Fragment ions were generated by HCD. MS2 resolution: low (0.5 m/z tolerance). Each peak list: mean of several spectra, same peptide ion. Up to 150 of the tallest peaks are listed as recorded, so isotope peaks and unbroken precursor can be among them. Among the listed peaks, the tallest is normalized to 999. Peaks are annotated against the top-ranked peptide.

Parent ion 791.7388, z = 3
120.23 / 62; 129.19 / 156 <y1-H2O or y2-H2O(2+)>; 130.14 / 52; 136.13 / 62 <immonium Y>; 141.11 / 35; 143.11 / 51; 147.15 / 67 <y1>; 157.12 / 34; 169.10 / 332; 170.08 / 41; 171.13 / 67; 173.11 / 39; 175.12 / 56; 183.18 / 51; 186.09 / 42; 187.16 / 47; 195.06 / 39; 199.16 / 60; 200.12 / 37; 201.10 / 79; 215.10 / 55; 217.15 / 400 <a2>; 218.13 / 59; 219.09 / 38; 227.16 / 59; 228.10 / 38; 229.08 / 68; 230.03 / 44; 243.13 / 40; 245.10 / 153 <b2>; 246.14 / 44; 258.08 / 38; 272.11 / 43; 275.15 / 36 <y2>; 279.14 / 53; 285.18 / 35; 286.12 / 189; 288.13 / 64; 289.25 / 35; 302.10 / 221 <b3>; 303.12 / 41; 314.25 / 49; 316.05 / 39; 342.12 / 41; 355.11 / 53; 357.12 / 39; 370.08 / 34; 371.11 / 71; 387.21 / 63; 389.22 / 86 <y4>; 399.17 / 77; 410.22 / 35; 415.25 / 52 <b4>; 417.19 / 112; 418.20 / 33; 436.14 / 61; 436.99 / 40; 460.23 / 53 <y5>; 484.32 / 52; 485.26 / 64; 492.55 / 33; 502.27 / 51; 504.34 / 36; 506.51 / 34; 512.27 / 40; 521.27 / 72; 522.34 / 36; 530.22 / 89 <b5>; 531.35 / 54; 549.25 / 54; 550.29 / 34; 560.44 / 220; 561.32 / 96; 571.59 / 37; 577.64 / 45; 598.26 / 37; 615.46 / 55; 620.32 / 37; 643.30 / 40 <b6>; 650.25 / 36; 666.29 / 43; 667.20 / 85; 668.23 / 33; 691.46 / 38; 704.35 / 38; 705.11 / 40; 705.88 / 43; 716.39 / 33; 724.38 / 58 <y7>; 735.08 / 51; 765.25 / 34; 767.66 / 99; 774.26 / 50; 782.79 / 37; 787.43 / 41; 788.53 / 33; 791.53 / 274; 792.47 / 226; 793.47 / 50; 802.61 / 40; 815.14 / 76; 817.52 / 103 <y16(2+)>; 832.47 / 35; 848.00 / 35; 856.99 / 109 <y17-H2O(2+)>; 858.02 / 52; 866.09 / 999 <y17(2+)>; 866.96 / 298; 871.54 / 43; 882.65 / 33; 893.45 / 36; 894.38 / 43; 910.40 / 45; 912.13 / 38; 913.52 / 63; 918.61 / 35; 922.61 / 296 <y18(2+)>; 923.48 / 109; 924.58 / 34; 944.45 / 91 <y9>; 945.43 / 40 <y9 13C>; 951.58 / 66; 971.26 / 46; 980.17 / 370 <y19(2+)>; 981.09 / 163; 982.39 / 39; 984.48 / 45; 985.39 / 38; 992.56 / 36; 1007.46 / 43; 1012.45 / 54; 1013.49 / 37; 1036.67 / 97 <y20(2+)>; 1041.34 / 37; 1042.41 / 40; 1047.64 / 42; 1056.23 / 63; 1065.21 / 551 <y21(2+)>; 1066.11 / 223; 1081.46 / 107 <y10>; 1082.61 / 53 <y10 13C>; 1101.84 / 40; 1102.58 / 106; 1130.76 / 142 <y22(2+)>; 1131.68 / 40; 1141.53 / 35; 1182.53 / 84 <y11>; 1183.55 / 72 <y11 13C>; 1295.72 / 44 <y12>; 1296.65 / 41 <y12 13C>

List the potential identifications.
- IMGLDLPSGGHLTHGYYTAGGKK: 99%